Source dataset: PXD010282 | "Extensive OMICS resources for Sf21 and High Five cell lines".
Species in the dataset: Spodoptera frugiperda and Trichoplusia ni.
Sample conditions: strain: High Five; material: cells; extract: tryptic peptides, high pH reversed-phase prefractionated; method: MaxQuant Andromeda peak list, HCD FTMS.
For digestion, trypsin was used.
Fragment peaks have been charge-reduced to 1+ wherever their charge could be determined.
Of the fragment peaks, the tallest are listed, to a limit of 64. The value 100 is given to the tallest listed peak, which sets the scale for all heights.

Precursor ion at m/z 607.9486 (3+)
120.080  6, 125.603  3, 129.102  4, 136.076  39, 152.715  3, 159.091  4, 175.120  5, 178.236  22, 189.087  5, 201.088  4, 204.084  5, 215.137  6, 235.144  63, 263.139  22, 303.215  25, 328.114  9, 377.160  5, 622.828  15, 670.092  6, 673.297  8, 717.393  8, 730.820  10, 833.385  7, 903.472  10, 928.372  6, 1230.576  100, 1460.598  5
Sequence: VYVDDPDDWDLADKR
Conf.: 99%
Other contenders: none close
Bond coverage: 7 of 14; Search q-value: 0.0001; Measured neutral mass: 1820.824 Da
Labelled peaks: 175.12 = y1; 303.22 = y2; 717.39 = y6; 903.47 = y7; 1230.58 = y10; 730.82 = y12²⁺; 263.14 = b2; 235.14 = a2; 328.11 = int. DDP; 136.08 = immonium Y; 159.09 = immonium W